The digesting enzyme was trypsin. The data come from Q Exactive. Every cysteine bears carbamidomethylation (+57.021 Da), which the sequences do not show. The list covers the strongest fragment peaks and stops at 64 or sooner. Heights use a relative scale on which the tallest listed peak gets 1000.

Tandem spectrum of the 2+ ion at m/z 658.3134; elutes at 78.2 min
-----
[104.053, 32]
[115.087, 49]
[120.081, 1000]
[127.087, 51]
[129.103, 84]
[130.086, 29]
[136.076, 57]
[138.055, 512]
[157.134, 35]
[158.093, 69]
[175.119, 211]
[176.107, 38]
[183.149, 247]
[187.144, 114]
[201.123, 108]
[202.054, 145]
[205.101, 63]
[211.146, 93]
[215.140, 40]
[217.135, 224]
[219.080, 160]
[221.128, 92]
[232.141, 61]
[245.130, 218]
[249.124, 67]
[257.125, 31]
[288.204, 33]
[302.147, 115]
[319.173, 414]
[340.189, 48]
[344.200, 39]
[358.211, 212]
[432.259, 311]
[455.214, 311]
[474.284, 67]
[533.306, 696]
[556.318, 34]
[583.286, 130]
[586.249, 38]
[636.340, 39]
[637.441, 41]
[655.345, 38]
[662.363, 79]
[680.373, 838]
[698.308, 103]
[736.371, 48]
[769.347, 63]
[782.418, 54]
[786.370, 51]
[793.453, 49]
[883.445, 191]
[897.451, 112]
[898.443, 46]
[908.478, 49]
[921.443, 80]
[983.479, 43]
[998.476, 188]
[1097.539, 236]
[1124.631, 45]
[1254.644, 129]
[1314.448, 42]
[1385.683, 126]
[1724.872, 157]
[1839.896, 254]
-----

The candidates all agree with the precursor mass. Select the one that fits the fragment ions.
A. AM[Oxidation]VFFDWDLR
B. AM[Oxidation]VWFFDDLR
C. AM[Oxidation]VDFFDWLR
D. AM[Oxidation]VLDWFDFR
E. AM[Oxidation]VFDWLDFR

C. A count of matched b and y ions gives 5 for A, 5 for B, 8 for C, 4 for D and 5 for E.

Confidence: secure, 99%
Peak assignments:
120.081: F immonium
1097.539: y8
175.119: y1
883.445: y6
998.476: y7
219.080: b2
158.093: y1-NH3
474.284: y3
736.371: y5
288.204: y2
104.053: M immonium
Probably co-isolated: DPVRDDAKPFLMPIEDIFTISGR, charge 4, m/z 658.84; its peaks: y2 232.141, y3 319.173, y4 432.259, y5 533.306, b5 583.286, y6 680.373, b6 698.308, b7 769.347, y7 793.453, b11 1254.644, b12 1385.683, b15 1724.872, b16 1839.896